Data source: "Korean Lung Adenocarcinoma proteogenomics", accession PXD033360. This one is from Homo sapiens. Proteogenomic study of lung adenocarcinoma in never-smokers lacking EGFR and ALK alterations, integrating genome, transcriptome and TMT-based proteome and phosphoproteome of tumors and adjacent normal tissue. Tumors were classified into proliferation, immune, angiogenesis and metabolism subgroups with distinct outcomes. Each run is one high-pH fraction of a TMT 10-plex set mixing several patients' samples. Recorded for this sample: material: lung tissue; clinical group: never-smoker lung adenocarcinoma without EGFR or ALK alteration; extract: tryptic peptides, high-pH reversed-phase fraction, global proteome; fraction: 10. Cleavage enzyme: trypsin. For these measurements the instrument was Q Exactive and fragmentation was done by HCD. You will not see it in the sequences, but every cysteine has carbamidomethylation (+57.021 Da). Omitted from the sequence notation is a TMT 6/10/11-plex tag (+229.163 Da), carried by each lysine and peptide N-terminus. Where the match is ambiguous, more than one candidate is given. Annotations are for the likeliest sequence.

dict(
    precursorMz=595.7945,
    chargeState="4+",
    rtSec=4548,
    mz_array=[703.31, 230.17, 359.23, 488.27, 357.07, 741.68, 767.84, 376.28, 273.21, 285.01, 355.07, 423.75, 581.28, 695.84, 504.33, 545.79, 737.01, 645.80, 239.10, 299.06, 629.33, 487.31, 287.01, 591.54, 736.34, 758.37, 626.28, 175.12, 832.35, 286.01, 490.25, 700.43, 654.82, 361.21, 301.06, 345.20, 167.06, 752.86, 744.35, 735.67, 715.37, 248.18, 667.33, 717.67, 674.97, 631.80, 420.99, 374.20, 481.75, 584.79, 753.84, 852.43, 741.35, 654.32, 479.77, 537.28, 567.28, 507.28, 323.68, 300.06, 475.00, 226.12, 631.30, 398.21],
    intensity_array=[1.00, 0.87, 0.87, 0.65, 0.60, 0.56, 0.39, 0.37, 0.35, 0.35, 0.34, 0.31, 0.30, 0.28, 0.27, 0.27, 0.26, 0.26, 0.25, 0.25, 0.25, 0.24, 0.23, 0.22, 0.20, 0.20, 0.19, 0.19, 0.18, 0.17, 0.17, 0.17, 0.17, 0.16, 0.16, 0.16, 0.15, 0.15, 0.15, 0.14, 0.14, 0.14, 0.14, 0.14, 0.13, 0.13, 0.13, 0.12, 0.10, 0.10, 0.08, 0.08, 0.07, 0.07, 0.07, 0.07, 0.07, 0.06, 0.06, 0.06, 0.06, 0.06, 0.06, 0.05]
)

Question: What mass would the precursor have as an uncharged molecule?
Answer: The value is 2379.149 Da, the product of (m/z − 1.00728) and 4.

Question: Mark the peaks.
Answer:
| m/z | ion |
|---|---|
| 230.17 | tag ion |
| 323.68 | b3^2 |
| 359.23 | y4^2 |
| 361.21 | b1 |
| 376.28 | y1 |
| 423.75 | y5^2 |
| 487.31 | y2-17 |
| 488.27 | y6^2 |
| 490.25 | b2 |
| 504.33 | y2 |
| 537.28 | y7-17^2 |
| 545.79 | y7^2 |
| 581.28 | b8^2 |
| 591.54 | precursor-17^4 |
| 626.28 | b14^3 |
| 629.33 | b3-17 |
| 645.80 | b9^2 |
| 667.33 | y9^2 |
| 695.84 | y10^2 |
| 700.43 | y4-17 |
| 703.31 | b10^2 |
| 744.35 | y11-17^2 |
| 752.86 | y11^2 |
| 758.37 | b4-17 |
| 767.84 | b11^2 |
| 832.35 | b12^2 |

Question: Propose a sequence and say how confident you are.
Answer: MERETNGNEDEEGRQK, 99%

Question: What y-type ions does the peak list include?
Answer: y1, y2, y4, y5, y6, y7, y9, y10 and y11.

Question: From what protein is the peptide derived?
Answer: Probable ATP-dependent RNA helicase DDX23 (DDX23, Q9BUQ8), residues 221 to 236.